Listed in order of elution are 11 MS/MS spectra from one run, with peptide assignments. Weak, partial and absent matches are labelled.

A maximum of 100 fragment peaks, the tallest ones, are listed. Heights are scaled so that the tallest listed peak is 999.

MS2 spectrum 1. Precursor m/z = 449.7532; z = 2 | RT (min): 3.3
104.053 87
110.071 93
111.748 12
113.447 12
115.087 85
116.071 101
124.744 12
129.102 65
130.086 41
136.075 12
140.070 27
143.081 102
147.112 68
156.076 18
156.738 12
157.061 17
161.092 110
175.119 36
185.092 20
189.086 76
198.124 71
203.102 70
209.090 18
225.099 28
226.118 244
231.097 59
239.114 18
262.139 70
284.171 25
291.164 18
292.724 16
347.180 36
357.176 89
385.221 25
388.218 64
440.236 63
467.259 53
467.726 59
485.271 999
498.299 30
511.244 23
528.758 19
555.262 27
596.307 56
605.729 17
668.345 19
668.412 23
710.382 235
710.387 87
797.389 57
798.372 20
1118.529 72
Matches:
1. TEAVLTHK - 0.90
Ion assignments:
mz,ion
110.071,H immonium
129.102,y1-H2O
130.086,y1-NH3
147.112,y1
203.102,a2
231.097,b2
284.171,y2
385.221,y3
498.299,y4
668.412,y6

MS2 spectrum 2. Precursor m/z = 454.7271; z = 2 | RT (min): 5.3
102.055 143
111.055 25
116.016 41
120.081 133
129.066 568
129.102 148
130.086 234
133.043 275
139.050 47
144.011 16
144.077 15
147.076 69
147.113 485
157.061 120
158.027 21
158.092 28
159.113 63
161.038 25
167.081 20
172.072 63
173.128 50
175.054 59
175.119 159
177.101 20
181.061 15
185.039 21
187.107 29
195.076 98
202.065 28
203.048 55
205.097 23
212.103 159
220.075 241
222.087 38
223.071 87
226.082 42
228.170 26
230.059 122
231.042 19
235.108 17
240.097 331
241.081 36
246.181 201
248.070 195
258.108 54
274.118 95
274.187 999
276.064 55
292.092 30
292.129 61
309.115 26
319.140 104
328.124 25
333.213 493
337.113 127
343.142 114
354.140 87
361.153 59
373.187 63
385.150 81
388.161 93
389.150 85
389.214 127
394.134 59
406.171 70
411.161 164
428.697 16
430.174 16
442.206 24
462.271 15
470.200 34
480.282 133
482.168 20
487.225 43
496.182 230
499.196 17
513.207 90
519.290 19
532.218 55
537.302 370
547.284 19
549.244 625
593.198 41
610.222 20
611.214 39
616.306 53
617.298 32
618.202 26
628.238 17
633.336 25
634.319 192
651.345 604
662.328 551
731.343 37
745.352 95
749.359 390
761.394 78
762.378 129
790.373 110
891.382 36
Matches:
1. EQNGFSVK - 0.99
Ion assignments:
mz,ion
102.055,a1
120.081,F immonium
129.102,y1-H2O
130.086,y1-NH3
147.113,y1
228.170,y2-H2O
240.097,b2-H2O
241.081,b2-NH3
246.181,y2
258.108,b2
274.118,internal GFS-H2O
292.129,internal GFS
319.140,internal NGF
333.213,y3
354.140,b3-H2O
406.171,internal NGFS
411.161,b4-H2O
462.271,y4-H2O
480.282,y4
519.290,y5-H2O
537.302,y5
633.336,y6-H2O
634.319,y6-NH3
651.345,y6
761.394,y7-H2O
762.378,y7-NH3

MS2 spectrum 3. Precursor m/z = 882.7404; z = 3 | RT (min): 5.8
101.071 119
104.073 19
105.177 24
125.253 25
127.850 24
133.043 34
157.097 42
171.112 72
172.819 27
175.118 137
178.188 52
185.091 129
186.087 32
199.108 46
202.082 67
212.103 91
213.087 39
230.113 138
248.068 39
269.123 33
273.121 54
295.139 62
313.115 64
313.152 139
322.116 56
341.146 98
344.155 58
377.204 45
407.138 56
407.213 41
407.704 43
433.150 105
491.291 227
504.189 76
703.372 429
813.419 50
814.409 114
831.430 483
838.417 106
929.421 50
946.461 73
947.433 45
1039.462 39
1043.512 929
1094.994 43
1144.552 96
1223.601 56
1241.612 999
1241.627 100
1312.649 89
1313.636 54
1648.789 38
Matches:
1. GATTQNSEIC[Carbamidomethyl]SGQAPTPDQPDTSKR - 0.90
Ion assignments:
mz,ion
101.071,a2
133.043,C(cam) immonium
171.112,internal PT-CO
175.118,y1
185.091,internal PD-CO
186.087,internal GQ
199.108,internal PT
202.082,internal NS
212.103,b3-H2O
213.087,internal PD
230.113,b3
248.068,internal C[Carbamidomethyl]S
273.121,internal SGQ
313.152,b4-H2O
341.146,internal PDQ
344.155,internal TQN
407.213,y7-H2O^2
407.704,y7-NH3^2
433.150,internal C[Carbamidomethyl]SGQ
491.291,y4
703.372,y6
813.419,y7-H2O
814.409,y7-NH3
831.430,y7
946.461,y8
1043.512,y9
1144.552,y10
1223.601,y11-H2O
1241.612,y11
1312.649,y12

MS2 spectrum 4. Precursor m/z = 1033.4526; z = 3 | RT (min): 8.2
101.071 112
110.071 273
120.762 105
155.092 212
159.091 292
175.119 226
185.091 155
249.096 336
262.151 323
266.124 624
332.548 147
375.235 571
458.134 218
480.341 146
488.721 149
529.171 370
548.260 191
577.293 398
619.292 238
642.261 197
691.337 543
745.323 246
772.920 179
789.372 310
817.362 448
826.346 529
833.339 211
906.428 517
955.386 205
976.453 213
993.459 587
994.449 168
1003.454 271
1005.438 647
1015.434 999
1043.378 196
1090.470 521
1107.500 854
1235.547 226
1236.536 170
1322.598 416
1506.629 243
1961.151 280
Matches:
1. HQPGQAGGGWDELDSGPSSQNSSQNSDLSR - 0.90
Ion assignments:
mz,ion
101.071,Q immonium
110.071,H immonium
159.091,W immonium
175.119,y1
185.091,internal PS
249.096,b2-NH3
262.151,y2
266.124,b2
375.235,y3
488.721,b10^2
548.260,b5
577.293,y5
619.292,b6
691.337,y6
745.323,y14-NH3^2
817.362,y16-NH3^2
906.428,y8
993.459,y9
1090.470,y10-NH3
1107.500,y10
1235.547,y11
1322.598,y12

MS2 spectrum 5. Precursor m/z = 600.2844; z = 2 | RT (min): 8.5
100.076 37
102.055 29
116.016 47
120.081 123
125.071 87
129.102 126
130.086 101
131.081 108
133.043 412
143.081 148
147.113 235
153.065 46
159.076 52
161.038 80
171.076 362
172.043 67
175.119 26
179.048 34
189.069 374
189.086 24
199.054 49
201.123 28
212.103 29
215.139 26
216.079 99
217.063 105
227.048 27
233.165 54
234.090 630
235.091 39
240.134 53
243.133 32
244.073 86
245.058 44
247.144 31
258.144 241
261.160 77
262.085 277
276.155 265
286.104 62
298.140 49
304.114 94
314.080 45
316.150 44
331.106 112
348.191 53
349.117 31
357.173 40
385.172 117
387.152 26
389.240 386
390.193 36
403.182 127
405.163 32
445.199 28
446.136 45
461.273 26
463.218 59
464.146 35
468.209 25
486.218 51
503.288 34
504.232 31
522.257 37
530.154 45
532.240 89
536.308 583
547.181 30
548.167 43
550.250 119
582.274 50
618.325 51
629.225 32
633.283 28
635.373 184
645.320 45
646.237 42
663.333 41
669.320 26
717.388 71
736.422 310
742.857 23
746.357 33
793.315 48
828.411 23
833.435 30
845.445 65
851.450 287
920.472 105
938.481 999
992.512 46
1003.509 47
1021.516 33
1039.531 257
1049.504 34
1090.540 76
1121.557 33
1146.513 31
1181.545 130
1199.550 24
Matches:
1. C[Carbamidomethyl]TSDTVFLEK - 0.99
Ion assignments:
mz,ion
102.055,E immonium
120.081,F immonium
129.102,y1-H2O
130.086,y1-NH3
133.043,a1
147.113,y1
171.076,internal TS-H2O
189.086,internal TS
201.123,internal TV
215.139,internal LE-CO
233.165,internal FL-CO
234.090,a2
243.133,internal LE
244.073,b2-H2O
247.144,internal VF
258.144,y2-H2O
261.160,internal FL
262.085,b2
276.155,y2
286.104,internal TSD-H2O
298.140,internal DTV-H2O
304.114,internal TSD
316.150,internal DTV
331.106,b3-H2O
348.191,internal TVF
349.117,b3
389.240,y3
403.182,internal SDTV
405.163,internal TSDT
446.136,b4-H2O
461.273,internal TVFL
463.218,internal DTVF
464.146,b4
536.308,y4
547.181,b5-H2O
635.373,y5
736.422,y6
793.315,b7-H2O
833.435,y7-H2O
851.450,y7
920.472,y8-H2O
938.481,y8
1021.516,y9-H2O
1039.531,y9

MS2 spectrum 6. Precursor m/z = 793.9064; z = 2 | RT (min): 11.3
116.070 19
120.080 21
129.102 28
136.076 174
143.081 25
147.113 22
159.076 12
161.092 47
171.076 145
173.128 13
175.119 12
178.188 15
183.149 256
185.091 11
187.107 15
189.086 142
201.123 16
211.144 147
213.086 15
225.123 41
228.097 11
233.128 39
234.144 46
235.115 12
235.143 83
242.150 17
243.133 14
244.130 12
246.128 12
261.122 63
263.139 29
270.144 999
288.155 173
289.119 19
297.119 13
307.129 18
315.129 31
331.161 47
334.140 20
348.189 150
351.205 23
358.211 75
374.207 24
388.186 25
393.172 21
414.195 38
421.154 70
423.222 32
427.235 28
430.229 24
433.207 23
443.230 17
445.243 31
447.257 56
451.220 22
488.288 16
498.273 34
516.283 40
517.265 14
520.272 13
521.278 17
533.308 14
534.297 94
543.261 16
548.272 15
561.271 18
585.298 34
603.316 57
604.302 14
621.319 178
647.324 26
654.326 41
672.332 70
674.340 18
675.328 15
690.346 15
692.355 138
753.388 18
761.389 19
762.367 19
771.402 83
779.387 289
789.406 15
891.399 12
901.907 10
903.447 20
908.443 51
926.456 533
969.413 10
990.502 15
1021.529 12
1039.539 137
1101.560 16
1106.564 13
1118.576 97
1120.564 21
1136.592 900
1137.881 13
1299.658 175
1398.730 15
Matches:
1. STVYPIFSASSVNSK - 0.99
Ion assignments:
mz,ion
120.080,F immonium
129.102,y1-H2O
136.076,Y immonium
147.113,y1
159.076,internal SA
161.092,a2
171.076,b2-H2O
173.128,internal TV-CO
183.149,internal PI-CO
187.107,internal SV
189.086,b2
201.123,internal TV
211.144,internal PI
233.128,internal YP-CO
234.144,y2
235.143,internal VY-CO
261.122,internal YP
263.139,internal VY
270.144,b3-H2O
288.155,b3
331.161,y3-NH3
348.189,y3
358.211,internal PIF
374.207,internal YPI
423.222,a4
430.229,y4-NH3
433.207,b4-H2O
445.243,internal PIFS
447.257,y4
451.220,b4
516.283,y5-H2O
517.265,y5-NH3
520.272,y10^2
521.278,internal YPIF
548.272,b5
603.316,y6-H2O
621.319,y6
674.340,y7-H2O
675.328,y7-NH3
692.355,y7
762.367,y8-NH3
779.387,y8
908.443,y9-H2O
926.456,y9
1021.529,y10-H2O
1039.539,y10
1118.576,y11-H2O
1136.592,y11
1299.658,y12
1398.730,y13

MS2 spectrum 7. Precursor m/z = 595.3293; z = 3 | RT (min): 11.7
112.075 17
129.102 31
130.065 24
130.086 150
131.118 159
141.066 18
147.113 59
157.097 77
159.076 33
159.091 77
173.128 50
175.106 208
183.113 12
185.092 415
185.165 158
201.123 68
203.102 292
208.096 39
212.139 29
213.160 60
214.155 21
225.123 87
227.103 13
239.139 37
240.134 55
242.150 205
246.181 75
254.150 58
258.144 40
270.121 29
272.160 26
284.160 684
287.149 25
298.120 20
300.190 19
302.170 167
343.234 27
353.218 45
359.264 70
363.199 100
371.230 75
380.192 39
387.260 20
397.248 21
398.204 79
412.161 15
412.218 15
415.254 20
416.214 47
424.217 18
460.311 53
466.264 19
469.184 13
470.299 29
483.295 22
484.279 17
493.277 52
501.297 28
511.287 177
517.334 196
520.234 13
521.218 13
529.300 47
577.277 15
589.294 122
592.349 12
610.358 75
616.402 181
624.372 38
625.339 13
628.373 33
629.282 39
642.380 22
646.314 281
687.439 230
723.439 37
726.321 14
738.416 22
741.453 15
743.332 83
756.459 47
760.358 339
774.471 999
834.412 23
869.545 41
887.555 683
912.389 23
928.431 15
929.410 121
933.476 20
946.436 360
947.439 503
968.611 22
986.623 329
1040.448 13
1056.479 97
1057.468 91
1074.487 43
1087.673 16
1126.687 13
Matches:
1. DIKPGNLLVNSNC[Carbamidomethyl]VLK - 0.90
Ion assignments:
mz,ion
129.102,y1-H2O
130.086,y1-NH3
147.113,y1
201.123,a2
359.264,y3
483.295,a5
493.277,b5-H2O
511.287,b5
738.416,b7
834.412,y7
933.476,y8

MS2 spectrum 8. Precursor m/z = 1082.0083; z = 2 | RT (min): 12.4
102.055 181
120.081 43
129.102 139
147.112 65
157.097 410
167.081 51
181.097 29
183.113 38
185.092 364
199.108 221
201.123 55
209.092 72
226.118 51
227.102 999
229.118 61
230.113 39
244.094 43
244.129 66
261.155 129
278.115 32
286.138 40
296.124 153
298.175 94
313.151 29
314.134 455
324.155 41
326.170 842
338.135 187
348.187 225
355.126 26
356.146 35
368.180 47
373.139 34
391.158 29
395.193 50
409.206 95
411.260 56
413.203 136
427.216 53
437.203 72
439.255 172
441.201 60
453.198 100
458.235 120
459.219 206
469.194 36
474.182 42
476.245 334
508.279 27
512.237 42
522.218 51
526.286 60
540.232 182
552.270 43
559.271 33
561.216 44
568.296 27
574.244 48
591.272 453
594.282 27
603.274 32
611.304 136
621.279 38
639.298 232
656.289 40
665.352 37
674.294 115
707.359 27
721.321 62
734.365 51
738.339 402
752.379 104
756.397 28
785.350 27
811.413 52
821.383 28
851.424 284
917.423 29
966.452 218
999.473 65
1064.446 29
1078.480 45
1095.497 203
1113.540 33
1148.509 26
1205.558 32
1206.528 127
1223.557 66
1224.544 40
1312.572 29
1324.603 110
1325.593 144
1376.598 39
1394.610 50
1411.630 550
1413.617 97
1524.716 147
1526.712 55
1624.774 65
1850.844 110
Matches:
1. SPEPEVLSTQEDLFDQSNK - 0.99
Ion assignments:
mz,ion
102.055,E immonium
120.081,F immonium
129.102,y1-H2O
147.112,y1
157.097,a2
167.081,b2-H2O
183.113,internal LS-H2O
185.092,b2
199.108,internal PE-CO
201.123,internal LS
209.092,internal PE-H2O
227.102,internal PE
229.118,internal EV
230.113,internal TQ
244.094,internal DQ
244.129,y2-NH3
261.155,y2
286.138,a3
296.124,b3-H2O
314.134,b3
324.155,internal PEP
326.170,internal PEV
338.135,internal EPE-H2O
348.187,y3
356.146,internal EPE
391.158,internal FDQ
439.255,internal PEVL
453.198,internal PEPE
458.235,y4-H2O
459.219,y4-NH3
474.182,internal TQED
476.245,y4
512.237,a5
522.218,b5-H2O
526.286,internal PEVLS
540.232,b5
574.244,y5-NH3
591.272,y5
603.274,y10-H2O^2
611.304,a6
639.298,b6
665.352,internal PEPEVL
721.321,y6-NH3
734.365,b7-H2O
738.339,y6
752.379,b7
851.424,y7
966.452,y8
1095.497,y9
1206.528,y10-NH3
1223.557,y10
1324.603,y11
1394.610,y12-NH3
1411.630,y12
1524.716,y13

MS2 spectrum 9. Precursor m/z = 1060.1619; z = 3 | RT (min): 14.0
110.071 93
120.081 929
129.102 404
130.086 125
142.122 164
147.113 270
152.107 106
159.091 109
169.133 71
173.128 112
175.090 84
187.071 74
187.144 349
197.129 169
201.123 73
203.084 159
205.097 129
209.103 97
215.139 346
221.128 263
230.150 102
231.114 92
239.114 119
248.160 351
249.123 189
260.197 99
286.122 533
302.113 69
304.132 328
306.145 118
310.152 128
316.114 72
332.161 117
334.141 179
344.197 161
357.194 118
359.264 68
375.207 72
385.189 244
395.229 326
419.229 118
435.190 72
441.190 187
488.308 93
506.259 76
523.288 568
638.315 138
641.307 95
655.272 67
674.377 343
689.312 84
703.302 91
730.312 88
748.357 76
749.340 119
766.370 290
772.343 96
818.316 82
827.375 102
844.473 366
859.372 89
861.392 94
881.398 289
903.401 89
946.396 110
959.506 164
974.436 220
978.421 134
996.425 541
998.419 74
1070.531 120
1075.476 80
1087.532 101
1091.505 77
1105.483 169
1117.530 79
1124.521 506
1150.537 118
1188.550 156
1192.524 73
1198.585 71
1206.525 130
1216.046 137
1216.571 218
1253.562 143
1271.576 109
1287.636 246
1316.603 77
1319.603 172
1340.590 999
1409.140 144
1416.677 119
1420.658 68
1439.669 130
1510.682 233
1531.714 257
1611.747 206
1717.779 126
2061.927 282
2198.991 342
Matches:
1. LTFGESLMTHAMTFTAVSEKDDQDGAFTK - 0.99
Ion assignments:
mz,ion
110.071,H immonium
120.081,F immonium
129.102,y1-H2O
130.086,y1-NH3
147.113,y1
173.128,internal SL-CO
175.090,internal AM-CO
187.071,internal GE
187.144,a2
197.129,b2-H2O
201.123,internal SL
203.084,internal AM
205.097,internal FG
209.103,internal HA
215.139,b2
221.128,internal TF-CO
230.150,y2-H2O
231.114,internal TF-H2O
239.114,internal TH
248.160,y2
249.123,internal TF
286.122,internal AMT-H2O
304.132,internal AMT
306.145,internal TFG
310.152,internal THA
332.161,internal SLM
334.141,internal FGE
344.197,b3-H2O
395.229,y3
419.229,b4
435.190,internal TFGE
441.190,internal MTHA
506.259,y5-NH3
523.288,y5
638.315,y6
748.357,y7-H2O
749.340,y7-NH3
766.370,y7
861.392,b16-H2O^2
881.398,y8
978.421,y9-H2O
996.425,y9
1091.505,y20-NH3^2
1117.530,b10
1124.521,y10
1150.537,y21^2
1216.046,y22^2
1253.562,y11
1319.603,b12
1340.590,y12
1409.140,y26^2
1420.658,b13
1439.669,y13
1510.682,y14
1611.747,y15
2061.927,y19
2198.991,y20

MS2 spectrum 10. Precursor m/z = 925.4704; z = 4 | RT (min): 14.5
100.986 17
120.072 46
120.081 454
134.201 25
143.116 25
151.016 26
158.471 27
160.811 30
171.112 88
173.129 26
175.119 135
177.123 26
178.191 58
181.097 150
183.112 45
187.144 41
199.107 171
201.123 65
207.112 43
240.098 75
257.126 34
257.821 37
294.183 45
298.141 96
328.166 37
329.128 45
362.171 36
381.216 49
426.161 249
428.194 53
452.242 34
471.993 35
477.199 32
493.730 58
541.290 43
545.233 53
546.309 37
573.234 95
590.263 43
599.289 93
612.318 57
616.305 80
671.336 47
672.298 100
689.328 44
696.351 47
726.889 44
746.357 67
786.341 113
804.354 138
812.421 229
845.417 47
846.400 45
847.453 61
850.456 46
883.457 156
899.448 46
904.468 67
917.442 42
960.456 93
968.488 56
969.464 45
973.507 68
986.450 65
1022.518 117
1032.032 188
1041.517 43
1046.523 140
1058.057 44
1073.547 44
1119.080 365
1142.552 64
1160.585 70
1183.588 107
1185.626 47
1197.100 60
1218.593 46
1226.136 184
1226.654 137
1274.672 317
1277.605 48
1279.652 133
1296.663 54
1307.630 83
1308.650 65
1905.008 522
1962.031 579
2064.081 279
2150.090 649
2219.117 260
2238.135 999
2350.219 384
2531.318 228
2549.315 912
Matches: no reliable match

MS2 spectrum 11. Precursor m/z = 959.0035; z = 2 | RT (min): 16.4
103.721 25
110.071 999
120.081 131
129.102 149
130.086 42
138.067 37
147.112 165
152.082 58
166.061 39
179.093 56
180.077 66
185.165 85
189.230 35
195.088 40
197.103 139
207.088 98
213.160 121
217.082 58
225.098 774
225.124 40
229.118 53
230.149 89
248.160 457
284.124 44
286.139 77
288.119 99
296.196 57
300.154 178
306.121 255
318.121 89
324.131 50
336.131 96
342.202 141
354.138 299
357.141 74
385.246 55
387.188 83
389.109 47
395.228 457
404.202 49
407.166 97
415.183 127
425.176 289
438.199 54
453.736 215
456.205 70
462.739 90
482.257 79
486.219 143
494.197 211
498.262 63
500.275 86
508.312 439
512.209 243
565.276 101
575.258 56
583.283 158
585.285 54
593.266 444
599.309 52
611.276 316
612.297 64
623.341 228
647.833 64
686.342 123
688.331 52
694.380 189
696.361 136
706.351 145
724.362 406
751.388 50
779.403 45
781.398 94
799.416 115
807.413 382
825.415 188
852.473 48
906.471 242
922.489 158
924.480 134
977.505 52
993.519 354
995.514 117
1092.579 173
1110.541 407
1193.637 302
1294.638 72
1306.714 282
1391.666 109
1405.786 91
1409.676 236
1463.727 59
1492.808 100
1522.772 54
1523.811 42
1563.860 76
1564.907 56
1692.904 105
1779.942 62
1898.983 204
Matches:
1. HSEASVLTVADLADLFTK - 0.99
Ion assignments:
mz,ion
110.071,H immonium
120.081,F immonium
129.102,y1-H2O
130.086,y1-NH3
147.112,y1
185.165,internal VL-CO
197.103,a2
207.088,b2-H2O
213.160,internal VL
217.082,internal SE
225.098,b2
229.118,internal DL
230.149,y2-H2O
248.160,y2
286.139,internal VAD
288.119,internal SEA
300.154,internal ADL
336.131,b3-H2O
354.138,b3
385.246,internal LTVA
387.188,internal EASV
395.228,y3
407.166,b4-H2O
415.183,internal DLAD
425.176,b4
453.736,b9-H2O^2
462.739,b9^2
494.197,b5-H2O
498.262,b10^2
508.312,y4
512.209,b5
583.283,a6
593.266,b6-H2O
611.276,b6
623.341,y5
647.833,b13^2
694.380,y6
696.361,a7
706.351,b7-H2O
724.362,b7
825.415,b8
906.471,b9-H2O
922.489,y8
924.480,b9
977.505,b10-H2O
993.519,y9
995.514,b10
1092.579,y10
1110.541,b11
1193.637,y11
1306.714,y12
1391.666,b14-H2O
1405.786,y13
1409.676,b14
1492.808,y14
1522.772,b15
1563.860,y15
1692.904,y16
1779.942,y17

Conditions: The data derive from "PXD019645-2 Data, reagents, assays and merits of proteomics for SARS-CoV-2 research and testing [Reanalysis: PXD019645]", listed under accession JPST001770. Protease used: trypsin. Acquisition was done on Orbitrap Fusion Lumos.